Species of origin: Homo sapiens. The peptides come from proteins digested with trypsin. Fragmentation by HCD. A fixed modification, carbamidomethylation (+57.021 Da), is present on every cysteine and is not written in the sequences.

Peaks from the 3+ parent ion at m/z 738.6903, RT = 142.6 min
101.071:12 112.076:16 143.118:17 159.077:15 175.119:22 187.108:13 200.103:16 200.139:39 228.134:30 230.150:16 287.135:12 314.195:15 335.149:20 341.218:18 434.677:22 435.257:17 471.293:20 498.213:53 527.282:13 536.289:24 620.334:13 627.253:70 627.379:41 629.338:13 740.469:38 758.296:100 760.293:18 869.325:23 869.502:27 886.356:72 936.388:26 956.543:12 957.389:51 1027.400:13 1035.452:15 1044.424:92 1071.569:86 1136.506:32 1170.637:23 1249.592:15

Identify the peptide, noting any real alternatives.
* (ac)-SKIQKLESDVSAQMEYCR	high
* SKIQK(ac)LESDVSAQMEYCR	very low
Too few site-determining ions to place the modification firmly.

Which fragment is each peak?
y1 +R = 175.119, y2 +C = 335.149, y3 +Y = 498.213, y4 +E = 627.253, y5 +M = 758.296, y6 +Q = 886.356, y7 +A = 957.389, y8 +S = 1044.424, b5 = 627.379, b5++ = 314.195, b6 +L = 740.469, b7 +E = 869.502, b7++ = 435.257, b8 +S = 956.543, b9 +D = 1071.569, b9++ = 536.289, b10 +V = 1170.637, b11++ +S = 629.338, y6-NH3 = 869.325, y6-H2O++ = 434.677, y8-NH3 = 1027.400, b9-H2O++ = 527.282, b11-H2O++ = 620.334, a2 = 230.150, int. SA = 159.077, int. VS = 187.108, int. AQ = 200.103, int. SAQ = 287.135, imm. Q = 101.071

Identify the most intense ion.
Identity of m/z 758.296: y5 - the last 5 residues (MEYCR), charge 1+.